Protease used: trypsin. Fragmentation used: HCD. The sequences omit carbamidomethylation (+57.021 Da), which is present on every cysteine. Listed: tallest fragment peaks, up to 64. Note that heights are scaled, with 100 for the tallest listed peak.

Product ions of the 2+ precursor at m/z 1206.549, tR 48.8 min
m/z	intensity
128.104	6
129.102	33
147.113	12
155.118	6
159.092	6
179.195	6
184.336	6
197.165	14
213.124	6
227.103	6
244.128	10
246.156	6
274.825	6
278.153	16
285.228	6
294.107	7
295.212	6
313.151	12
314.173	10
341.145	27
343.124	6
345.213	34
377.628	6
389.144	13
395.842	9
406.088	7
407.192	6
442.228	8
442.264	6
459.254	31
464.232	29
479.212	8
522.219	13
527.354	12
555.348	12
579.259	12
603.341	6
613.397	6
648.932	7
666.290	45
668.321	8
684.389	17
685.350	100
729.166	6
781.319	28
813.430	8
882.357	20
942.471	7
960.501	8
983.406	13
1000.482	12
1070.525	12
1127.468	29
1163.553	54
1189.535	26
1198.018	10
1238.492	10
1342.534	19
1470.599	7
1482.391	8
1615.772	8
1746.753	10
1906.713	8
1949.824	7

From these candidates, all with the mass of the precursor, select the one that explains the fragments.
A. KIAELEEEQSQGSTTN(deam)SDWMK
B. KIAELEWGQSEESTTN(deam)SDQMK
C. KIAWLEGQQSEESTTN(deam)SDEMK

A
The number of matched b and y ions is 17 for A, 5 for B and 4 for C.

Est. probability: 99%
Fragment assignments:
y1	147.113
y2	278.153
y3	464.232
y4	579.259
y5	666.290
y6	781.319
y7	882.357
y8	983.406
y10	1127.468
y12	1342.534
y13	1470.599
b4	442.264
b5	555.348
b6	684.389
b7	813.430
b8	942.471
b9	1070.525
y1-H2O	129.102
y11-NH3	1238.492
b3-H2O	295.212
a3	285.228
a5	527.354
parent-NH3^2	1198.018
int SDW	389.144
imm W	159.092